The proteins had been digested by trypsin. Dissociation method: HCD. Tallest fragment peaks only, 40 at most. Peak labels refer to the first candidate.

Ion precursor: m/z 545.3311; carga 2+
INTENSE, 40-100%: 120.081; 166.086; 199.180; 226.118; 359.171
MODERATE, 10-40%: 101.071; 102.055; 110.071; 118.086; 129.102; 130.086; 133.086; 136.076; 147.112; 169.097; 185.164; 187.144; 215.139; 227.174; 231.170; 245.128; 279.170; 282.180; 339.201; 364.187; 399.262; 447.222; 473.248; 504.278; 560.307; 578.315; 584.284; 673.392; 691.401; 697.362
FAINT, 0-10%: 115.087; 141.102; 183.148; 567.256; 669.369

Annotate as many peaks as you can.
m/z 118.09: y1 +V
m/z 231.17: y2 +I
m/z 399.26: y4 +PA
m/z 215.14: b2 +TL
m/z 578.32: b5 +SYL
m/z 691.40: b6 +L
m/z 447.22: b4-H2O
m/z 560.31: b5-H2O
m/z 673.39: b6-H2O
m/z 187.14: a2
m/z 282.18: internal LPA
m/z 364.19: internal LSY
m/z 136.08: imm. Y

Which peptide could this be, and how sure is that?
TLSYLLPAIV, probability 0.99